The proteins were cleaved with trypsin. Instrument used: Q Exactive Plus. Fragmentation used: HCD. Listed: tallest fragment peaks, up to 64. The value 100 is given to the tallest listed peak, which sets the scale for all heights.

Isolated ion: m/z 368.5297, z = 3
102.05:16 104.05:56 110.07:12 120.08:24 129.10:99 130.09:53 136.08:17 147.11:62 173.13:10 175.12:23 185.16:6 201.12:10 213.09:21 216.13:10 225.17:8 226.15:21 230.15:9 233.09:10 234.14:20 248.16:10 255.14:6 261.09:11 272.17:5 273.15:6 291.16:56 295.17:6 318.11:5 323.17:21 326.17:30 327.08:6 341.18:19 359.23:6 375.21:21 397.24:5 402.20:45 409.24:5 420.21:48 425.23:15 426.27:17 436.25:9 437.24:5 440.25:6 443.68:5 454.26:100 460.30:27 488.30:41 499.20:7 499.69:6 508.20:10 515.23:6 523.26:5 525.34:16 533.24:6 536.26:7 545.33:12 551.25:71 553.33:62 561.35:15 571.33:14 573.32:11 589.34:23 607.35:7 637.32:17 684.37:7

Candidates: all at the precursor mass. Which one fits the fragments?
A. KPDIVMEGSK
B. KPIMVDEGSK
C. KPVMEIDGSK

Best fit: A
Matches among the b and y ions: 10 for A, 6 for B and 4 for C.

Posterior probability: 99%
Fragment annotation: y1 147.11; y2 234.14; y3 291.16; y4 420.21; y5 551.25; b2 226.15; b3 341.18; b4 454.26; b5 553.33; b6 684.37; y1-H2O 129.10; y1-NH3 130.09; y2-H2O 216.13; y3-H2O 273.15; y4-H2O 402.20; y5-H2O 533.24; b3-H2O 323.17; b4-H2O 436.25; b4-NH3 437.24; a4 426.27; a5 525.34; internal PD 213.09; internal ME-CO 233.09; internal ME 261.09; internal MEG 318.11; internal PDI 326.17; imm. E 102.05; imm. M 104.05